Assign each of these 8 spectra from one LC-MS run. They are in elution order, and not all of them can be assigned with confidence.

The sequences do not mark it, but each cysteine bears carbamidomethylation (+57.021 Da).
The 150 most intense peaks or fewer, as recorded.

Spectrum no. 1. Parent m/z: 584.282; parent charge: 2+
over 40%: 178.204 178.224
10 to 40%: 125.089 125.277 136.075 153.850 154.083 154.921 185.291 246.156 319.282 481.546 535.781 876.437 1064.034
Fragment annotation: 136.075 is imm(Y), 246.156 is y2, 876.437 is y6
Best hit: YQK[GG]CLDAR (fairly high)

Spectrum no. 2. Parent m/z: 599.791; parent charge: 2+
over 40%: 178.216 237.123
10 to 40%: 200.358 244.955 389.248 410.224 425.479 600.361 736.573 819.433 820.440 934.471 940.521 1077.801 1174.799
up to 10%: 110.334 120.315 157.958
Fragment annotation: 237.123 is a2, 389.248 is y2, 410.224 is y6^2, 819.433 is y6, 820.440 is y6 13C, 934.471 is y7
Best hit: TYDPEGFK[GG]K (medium); TYDPEGFKK[GG] (very low)
The doubt is over which residue is modified.

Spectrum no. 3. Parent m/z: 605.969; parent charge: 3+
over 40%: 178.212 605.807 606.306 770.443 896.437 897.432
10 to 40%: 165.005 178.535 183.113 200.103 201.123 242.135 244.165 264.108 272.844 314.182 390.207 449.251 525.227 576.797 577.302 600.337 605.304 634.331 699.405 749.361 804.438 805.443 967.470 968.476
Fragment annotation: 201.123 is a2, 244.165 is y2, 525.227 is b5-H2O, 600.337 is y5, 699.405 is y6, 770.443 is y7
Best hit: EVAQDCTK[GG]AVELNPK (fairly high)

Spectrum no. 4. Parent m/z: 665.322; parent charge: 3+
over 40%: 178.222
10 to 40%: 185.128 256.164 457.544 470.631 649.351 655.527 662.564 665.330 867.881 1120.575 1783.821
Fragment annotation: 185.128 is b2, 256.164 is b3, 867.881 is b17^2, 1120.575 is y10
Best hit: ALAAMDSDVSDGSGQSK[GG]LK (low)

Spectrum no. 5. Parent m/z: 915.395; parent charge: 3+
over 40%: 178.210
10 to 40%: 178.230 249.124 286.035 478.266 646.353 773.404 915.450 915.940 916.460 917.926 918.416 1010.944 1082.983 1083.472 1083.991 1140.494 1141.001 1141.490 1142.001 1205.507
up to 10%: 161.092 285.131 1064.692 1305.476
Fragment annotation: 161.092 is a2, 478.266 is y4, 646.353 is y6, 917.926 is y14^2, 1010.944 is y16^2, 1082.983 is y18^2, 1140.494 is y19^2, 1141.001 is y19^2 13C
Best hit: TSFEDGSGECEVFCK[GG]NHPAPFSK (fairly high)

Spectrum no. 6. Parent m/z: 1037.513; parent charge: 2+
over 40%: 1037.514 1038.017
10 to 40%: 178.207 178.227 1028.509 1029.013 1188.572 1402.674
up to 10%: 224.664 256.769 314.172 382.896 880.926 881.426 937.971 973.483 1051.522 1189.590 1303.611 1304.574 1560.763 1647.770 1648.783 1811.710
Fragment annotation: 314.172 is b3, 880.926 is y15^2, 881.426 is y15^2 13C, 1028.509 is precursor-H2O^2, 1029.013 is precursor-H2O^2 13C, 1037.514 is precursor^2, 1038.017 is precursor^2 13C, 1051.522 is y8, 1188.572 is y9, 1303.611 is y10, 1402.674 is y11, 1560.763 is y13, 1647.770 is y14, 1648.783 is y14 13C
Best hit: EALLSSAVDHGSDEVK[GG]FR (fairly high)

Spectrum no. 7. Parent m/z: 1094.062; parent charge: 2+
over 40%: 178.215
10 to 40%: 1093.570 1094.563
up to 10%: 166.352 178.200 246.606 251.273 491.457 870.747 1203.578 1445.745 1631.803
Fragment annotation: 1203.578 is y11, 1445.745 is y12, 1631.803 is y13
Best hit: VALGNTWK[GG]ENLTELSGGQR (low)

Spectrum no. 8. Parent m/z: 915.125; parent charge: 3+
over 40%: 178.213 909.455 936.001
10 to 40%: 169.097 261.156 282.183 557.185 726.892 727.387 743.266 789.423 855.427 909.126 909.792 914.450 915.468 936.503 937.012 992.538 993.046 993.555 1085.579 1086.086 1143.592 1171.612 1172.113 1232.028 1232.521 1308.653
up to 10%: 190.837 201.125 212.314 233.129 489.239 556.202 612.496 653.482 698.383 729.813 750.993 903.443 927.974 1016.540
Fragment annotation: 261.156 is y2, 556.202 is b6-H2O, 557.185 is b6-NH3, 698.383 is y12^2, 726.892 is y13^2, 743.266 is b7-NH3, 789.423 is y7, 909.126 is precursor-H2O^3, 909.455 is precursor-NH3^3, 909.792 is precursor-NH3^3 13C, 936.001 is y17^2, 936.503 is y17^2 13C, 937.012 is y17^2 13C2, 992.538 is y18^2, 993.046 is y18^2 13C, 993.555 is y18^2 13C2, 1016.540 is y10, 1085.579 is y19^2, 1086.086 is y19^2 13C, 1171.612 is y21^2, 1172.113 is y21^2 13C
Best hit: QGDTGDWIGTFLGHK[GG]GAVWGATLNK (fairly high)

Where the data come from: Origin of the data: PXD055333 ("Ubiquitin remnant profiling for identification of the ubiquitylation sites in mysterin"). The specimen is from Homo sapiens. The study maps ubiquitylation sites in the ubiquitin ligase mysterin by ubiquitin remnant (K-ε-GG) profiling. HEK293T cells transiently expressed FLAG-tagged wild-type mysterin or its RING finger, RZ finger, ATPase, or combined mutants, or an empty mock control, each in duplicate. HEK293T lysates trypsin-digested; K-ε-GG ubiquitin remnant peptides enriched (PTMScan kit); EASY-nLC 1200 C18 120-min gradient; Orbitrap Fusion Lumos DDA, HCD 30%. The sample: strain: HEK293T; material: cells; genotype: mysterin RING finger mutant (H4014N) overexpression; extract: K-ε-GG ubiquitin remnant peptide enrichment. Digestion was done with trypsin. MS/MS on Orbitrap Fusion Lumos, fragmentation by HCD.